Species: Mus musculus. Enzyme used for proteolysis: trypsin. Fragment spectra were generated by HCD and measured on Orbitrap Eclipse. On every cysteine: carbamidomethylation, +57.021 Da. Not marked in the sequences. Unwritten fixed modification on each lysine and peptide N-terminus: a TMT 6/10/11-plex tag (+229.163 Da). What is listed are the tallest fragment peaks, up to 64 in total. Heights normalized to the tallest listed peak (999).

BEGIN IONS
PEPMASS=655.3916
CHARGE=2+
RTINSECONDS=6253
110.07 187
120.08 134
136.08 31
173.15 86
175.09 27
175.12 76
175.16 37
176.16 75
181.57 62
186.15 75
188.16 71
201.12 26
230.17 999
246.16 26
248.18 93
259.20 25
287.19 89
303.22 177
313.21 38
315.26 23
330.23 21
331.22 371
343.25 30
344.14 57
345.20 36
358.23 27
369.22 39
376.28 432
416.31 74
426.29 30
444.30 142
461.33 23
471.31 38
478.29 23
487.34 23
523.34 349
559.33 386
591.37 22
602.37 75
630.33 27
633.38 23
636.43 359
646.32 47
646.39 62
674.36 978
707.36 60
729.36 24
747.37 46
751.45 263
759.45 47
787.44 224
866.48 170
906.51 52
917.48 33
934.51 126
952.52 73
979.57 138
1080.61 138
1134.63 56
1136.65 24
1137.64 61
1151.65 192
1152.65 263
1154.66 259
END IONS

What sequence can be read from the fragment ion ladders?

Precursor m/z 655.3916 at 2+ works out to 1308.769 Da neutral mass.

Reading the y ions from the C-terminus, with water plus a proton (19.018) as the start:
y1 376.28: +357.26 = K(+229.16)
y2 523.34: +147.06 = F
y3 636.43: +113.09 = L/I
y4 751.45: +115.02 = D
y5 866.48: +115.03 = D
y6 979.57: +113.09 = L/I
Intact peptide (MH+) less the final y ion: 330.21 = T with the terminal +229.16

b fragments, read from the N-terminus, starting with one proton (1.007):
b1 331.22: +330.21 = T with the terminal +229.16
b2 444.30: +113.08 = L/I
b3 559.33: +115.03 = D
b4 674.36: +115.03 = D
b5 787.44: +113.08 = L/I
b6 934.51: +147.07 = F
The whole peptide (MH+ - H2O) lies 357.26 above the last b ion, matching K(+229.16)

The sequence assigned to this spectrum is TIDDIFK, and its computed mass is 1308.769 Da. These steps cannot tell L from I.

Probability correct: 0.99
What each peak is: 120.08 (immonium F); 230.17 (whole tag); 303.22 (a1); 331.22 (b1); 344.14 (internal-IDD); 376.28 (y1); 416.31 (a2); 426.29 (b2-H2O); 444.30 (b2); 523.34 (y2); 559.33 (b3); 636.43 (y3); 646.39 (precursor-H2O++); 674.36 (b4); 751.45 (y4); 759.45 (a5); 787.44 (b5); 866.48 (y5); 906.51 (a6); 934.51 (b6); 979.57 (y6)